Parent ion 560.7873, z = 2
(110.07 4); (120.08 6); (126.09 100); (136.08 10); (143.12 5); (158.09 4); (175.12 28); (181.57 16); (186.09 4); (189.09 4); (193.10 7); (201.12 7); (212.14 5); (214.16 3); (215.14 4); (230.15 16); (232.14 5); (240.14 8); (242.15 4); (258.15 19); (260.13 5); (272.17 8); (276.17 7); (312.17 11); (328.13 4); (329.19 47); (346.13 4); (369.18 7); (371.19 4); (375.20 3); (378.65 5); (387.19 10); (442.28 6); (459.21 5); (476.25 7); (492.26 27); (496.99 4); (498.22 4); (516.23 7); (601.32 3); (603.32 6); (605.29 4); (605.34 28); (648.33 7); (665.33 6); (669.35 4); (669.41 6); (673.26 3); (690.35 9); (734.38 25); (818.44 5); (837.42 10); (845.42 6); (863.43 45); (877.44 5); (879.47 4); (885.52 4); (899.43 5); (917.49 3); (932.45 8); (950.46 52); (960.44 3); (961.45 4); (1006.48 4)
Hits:
* K(ac)SEELYPGR	near certain, 99%
Modified residues: acetylation on K1 | Chemical formula: C49H77N13O17 | Explained intensity: 69% | Cleavages seen: 8 of 8 | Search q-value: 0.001 | Protein match: Pyruvate kinase 1 (CDC19, P00549) | Residues: 69-77 | Neutral mass: 1119.560 Da
Fragment assignments: 126.09 [Imm-K(ac)-NH3]; 136.08 [Imm-Y]; 143.12 [a1]; 158.09 [y1-NH3]; 175.12 [y1]; 230.15 [a2]; 232.14 [y2]; 240.14 [b2-H2O]; 258.15 [b2]; 312.17 [y3-NH3]; 329.19 [y3]; 346.13 [SEE internal]; 369.18 [b3-H2O]; 387.19 [b3]; 459.21 [SEEL internal]; 492.26 [y4]; 498.22 [b4-H2O]; 516.23 [b4]; 605.34 [y5]; 734.38 [y6]; 845.42 [y7-H2O]; 863.43 [y7]; 932.45 [y8-H2O]; 950.46 [y8]

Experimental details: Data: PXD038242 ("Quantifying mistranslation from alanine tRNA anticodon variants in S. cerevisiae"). The sample was prepared from Saccharomyces cerevisiae. Conditions of this sample: material: cells; medium: medium lacking leucine and uracil. Proteolysis was carried out with trypsin. Which instrument and fragmentation? Orbitrap Eclipse and HCD.